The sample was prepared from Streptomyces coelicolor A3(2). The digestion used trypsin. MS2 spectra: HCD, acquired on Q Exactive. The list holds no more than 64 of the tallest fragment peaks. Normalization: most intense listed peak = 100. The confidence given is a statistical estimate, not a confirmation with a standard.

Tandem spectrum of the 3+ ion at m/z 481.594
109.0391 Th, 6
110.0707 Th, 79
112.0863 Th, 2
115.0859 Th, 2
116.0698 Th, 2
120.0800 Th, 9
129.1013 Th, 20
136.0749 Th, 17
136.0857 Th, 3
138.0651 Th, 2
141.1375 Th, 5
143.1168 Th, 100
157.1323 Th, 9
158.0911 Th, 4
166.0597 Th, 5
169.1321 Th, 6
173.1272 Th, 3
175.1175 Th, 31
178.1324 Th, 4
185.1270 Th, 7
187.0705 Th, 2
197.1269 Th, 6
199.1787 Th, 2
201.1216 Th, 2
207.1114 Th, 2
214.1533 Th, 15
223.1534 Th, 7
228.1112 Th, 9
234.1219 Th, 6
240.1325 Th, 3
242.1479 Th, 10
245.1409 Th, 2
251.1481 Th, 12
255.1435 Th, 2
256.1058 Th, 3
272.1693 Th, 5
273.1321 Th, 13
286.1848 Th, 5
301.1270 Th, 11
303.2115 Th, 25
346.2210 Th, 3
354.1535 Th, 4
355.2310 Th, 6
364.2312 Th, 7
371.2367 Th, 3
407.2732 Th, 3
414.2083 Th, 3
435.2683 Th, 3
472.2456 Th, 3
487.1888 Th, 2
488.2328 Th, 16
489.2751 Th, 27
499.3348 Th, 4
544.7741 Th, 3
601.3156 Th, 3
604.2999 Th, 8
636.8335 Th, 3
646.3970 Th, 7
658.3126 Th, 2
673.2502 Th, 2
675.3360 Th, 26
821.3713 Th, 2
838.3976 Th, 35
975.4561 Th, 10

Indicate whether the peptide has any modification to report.
Yes, namely carbamidomethylation on the N-terminus.

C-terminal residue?
Residue: arginine (R).

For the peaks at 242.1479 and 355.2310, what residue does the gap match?
Gap 113.0831: leucine or isoleucine (L/I), residue mass 113.0841.

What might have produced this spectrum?
1. (+57.02)-IALLHYADGEKR (high, 90%)

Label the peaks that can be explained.
mz,ion
110.0707,imm. H
112.0863,imm. R-NH3
136.0749,imm. Y
143.1168,a1
157.1323,int AL-CO
158.0911,y1-NH3
175.1175,y1
185.1270,int AL
187.0705,int AD
214.1533,a2
223.1534,int LH-CO
242.1479,b2
245.1409,y4++
251.1481,int LH
273.1321,int HY-CO
286.1848,y2-NH3
301.1270,int HY
303.2115,y2
355.2310,b3
364.2312,int LLH
414.2083,int LHY
435.2683,int ALLH
472.2456,y4-NH3
487.1888,int HYAD
488.2328,y8++
489.2751,y4
544.7741,y9++
601.3156,y10++
604.2999,y5
636.8335,y11++
658.3126,y6-NH3
675.3360,y6
821.3713,y7-NH3
838.3976,y7
975.4561,y8